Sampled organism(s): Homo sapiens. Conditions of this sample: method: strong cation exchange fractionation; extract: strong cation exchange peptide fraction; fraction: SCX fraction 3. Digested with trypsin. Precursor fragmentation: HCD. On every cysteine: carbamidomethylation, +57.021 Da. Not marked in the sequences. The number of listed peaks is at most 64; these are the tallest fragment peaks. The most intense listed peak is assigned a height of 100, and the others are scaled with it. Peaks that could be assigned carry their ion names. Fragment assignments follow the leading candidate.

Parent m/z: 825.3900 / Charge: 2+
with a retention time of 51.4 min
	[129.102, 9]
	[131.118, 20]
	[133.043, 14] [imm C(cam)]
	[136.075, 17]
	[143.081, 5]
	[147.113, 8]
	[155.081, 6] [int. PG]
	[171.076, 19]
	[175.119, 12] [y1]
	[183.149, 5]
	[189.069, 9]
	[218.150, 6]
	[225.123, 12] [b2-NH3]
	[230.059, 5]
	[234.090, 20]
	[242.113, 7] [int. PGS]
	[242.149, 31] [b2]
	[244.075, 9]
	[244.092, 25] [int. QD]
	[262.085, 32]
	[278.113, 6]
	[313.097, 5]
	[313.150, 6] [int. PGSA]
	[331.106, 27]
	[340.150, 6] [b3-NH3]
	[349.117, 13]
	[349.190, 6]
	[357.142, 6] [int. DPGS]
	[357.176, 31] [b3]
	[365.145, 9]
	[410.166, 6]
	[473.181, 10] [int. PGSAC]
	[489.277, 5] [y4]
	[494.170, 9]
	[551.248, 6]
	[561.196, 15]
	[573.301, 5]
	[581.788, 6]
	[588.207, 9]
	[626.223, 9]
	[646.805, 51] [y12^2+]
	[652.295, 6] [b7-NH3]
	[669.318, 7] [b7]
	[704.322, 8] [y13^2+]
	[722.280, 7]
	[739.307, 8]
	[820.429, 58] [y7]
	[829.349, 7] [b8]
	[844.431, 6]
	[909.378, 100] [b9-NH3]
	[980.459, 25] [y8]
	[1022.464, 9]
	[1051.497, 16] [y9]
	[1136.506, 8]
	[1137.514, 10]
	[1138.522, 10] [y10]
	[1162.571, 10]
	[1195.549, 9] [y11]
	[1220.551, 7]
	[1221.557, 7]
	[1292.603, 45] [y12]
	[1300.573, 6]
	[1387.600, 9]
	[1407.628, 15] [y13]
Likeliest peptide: IQDPGSACPSFNTVR with an M+1 precursor
Probability correct: 90%
Modifications: only the fixed ones
Intensity explained: 58%
Protein's organism: Homo sapiens
Measured neutral mass: 1648.765 Da (M+1 peak)
Order not fixed by the main ion series: I1-Q2, P9-F11, N12-V14